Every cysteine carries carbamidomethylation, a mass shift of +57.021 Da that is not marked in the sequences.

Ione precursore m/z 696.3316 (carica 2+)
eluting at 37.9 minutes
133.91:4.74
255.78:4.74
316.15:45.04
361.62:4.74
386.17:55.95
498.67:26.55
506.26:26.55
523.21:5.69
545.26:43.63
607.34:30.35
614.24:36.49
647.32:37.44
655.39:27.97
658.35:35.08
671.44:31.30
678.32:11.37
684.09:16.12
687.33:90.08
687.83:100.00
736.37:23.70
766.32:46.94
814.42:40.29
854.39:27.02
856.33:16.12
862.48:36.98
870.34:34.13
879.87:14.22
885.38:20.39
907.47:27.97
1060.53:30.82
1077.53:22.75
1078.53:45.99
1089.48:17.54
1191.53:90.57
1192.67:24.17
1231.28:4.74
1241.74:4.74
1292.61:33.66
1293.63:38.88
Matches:
  VTDMMYDLIYK: very likely, 95%
PTMs: none
Molecular formula: C63H98N12O19S2
Matched intensity: 34%
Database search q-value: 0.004
Neutral mass: 1390.649 Da
Order not shown by the fragments: Y6-D7, L8-K11
Peak assignments: 814.42 -> y6, 1191.53 -> y9, 1292.61 -> y10, 316.15 -> b3, 856.33 -> b7, 687.33 -> precursor-H2O 2+, 687.83 -> precursor-NH3 2+

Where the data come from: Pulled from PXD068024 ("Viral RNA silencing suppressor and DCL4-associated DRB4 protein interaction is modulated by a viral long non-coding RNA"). Biological source: Nicotiana benthamiana. Recorded for this sample: material: leaf; treatment: TurboID-EYFP-p14 (bait); extract: streptavidin enrichment of biotinylated proteins; dose: 200 µM biotin; time: 40 h post-infiltration plus 6 h biotin; method: timsTOF Pro 2, DDA. The digesting enzyme was trypsin.